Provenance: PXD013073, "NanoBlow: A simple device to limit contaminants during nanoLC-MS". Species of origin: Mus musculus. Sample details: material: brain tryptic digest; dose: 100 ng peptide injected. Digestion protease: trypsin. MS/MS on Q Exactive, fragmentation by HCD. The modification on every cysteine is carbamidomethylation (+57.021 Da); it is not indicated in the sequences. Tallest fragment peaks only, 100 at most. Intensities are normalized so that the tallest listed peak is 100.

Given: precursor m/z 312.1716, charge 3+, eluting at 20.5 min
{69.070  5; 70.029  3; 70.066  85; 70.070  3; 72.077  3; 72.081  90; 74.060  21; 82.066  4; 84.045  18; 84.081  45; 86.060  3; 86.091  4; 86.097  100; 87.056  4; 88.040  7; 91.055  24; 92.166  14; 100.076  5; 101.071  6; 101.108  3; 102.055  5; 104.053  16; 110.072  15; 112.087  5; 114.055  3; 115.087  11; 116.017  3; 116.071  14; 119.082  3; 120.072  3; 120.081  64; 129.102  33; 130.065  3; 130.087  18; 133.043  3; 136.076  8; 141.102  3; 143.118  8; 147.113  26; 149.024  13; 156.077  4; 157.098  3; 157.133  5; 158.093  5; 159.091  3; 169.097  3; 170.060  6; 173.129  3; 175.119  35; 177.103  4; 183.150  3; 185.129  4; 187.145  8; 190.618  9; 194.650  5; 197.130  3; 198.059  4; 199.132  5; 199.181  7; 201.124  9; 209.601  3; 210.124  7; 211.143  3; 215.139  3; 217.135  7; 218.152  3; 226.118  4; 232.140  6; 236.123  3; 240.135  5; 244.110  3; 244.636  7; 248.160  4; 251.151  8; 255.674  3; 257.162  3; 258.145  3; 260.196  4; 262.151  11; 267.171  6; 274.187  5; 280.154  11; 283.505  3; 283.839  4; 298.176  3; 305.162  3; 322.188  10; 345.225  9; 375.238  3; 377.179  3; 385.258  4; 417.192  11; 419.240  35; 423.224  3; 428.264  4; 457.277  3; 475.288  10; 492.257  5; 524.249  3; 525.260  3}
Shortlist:
1) KQCVPFR (good)
Calculated mass: 933.4855 Da
Intensity explained: 41%
Bond coverage: 5 of 6
Precursor neutral mass: 933.493 Da
Residues whose order the peaks leave open: K1-Q2
Peak annotations: 70.066 = Imm-P, 72.081 = Imm-V, 84.045 = Imm-Q-NH3, 84.081 = Imm-K-NH3, 101.071 = Imm-Q, 101.108 = a1, 112.087 = Imm-R-NH3, 120.081 = b2-H2O²⁺, 133.043 = Imm-C(cam), 158.093 = y1-NH3, 175.119 = y1, 210.124 = y3²⁺, 240.135 = b2-NH3, 257.162 = b2, 305.162 = y2-NH3, 322.188 = y2, 417.192 = b3, 419.240 = y3